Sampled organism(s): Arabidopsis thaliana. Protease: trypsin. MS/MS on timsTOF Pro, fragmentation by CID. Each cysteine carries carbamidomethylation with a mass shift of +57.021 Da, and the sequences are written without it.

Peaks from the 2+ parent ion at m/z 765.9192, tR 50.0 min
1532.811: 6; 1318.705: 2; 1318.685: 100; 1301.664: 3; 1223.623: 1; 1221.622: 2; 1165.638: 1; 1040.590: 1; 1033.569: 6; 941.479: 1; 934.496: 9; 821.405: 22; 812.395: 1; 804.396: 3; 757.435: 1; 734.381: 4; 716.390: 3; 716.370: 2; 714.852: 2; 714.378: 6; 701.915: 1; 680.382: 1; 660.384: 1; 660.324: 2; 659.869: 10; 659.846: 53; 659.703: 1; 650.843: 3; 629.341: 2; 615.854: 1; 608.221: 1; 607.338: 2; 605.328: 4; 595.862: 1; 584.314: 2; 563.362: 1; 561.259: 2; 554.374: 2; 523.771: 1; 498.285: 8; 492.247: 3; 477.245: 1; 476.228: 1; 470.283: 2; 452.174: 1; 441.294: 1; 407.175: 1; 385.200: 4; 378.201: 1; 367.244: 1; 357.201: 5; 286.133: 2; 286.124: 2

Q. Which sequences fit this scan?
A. VLPGMVLSELNSSGK
Confidence: 0.99

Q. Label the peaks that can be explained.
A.
mz,ion
286.124,internal PGM
367.244,b4
378.201,y4
470.283,a5
492.247,y5
498.285,b5
605.328,y6
650.843,y13-H2O 2+
659.846,y13 2+
716.370,y14 2+
734.381,y7
804.396,y8-NH3
821.405,y8
934.496,y9
1033.569,y10
1221.622,y12
1223.623,b12-NH3
1301.664,y13-NH3
1318.685,y13

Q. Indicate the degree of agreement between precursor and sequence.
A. Using the theoretical m/z of 765.9134, one obtains an error of +7.5 ppm.

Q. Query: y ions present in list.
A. y4, y5, y6, y7, y8, y9, y10, y12, y13 and y14.